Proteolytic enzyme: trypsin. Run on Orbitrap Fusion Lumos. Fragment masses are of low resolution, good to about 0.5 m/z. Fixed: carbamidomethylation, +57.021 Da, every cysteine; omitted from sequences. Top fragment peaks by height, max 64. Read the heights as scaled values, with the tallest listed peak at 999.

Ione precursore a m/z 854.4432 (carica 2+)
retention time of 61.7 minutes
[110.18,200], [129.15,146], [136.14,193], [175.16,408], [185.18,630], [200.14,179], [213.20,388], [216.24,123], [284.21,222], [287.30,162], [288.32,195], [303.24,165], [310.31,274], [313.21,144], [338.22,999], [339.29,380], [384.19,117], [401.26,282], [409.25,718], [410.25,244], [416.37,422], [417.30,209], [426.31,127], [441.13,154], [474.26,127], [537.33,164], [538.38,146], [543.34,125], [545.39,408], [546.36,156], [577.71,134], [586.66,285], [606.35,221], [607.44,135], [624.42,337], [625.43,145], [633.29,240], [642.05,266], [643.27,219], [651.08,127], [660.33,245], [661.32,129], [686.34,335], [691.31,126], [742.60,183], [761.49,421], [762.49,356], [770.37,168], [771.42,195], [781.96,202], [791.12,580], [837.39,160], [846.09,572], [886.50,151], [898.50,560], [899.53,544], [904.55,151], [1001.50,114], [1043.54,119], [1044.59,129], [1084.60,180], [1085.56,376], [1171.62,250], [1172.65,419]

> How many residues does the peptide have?
Its length is 14 residues.

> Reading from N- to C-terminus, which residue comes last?
K = lysine.

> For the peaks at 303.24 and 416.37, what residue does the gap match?
A difference of 113.13 is observed; it matches leucine or isoleucine (L/I), residue mass 113.08.

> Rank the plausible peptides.
(-17.03)-QLIAQSWHTDEIRK
Estimated probability: 99%

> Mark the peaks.
110.18 = imm. H, 129.15 = y(1)-H2O, 303.24 = y(2), 310.31 = a(3), 338.22 = b(3), 409.25 = b(4), 410.25 = b(4) iso1, 416.37 = y(3), 474.26 = b(8)^2, 537.33 = b(5), 545.39 = y(4), 546.36 = y(4) iso1, 606.35 = b(6)-H2O, 624.42 = b(6), 625.43 = b(6) iso1, 660.33 = y(5), 661.32 = y(5) iso1, 686.34 = y(11)^2, 742.60 = y(12)^2, 761.49 = y(6), 898.50 = y(7), 1084.60 = y(8), 1171.62 = y(9)

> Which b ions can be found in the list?
b3, b4, b5, b6 and b8.

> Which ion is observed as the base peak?
m/z 338.22 corresponds to b(3), i.e. the first 3 residues (QLI), charge 1+.

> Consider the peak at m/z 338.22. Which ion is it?
The peak at m/z 338.22 is assigned to b(3), which represents the first 3 residues (QLI), charge 1+.

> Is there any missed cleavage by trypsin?
1, namely after R13.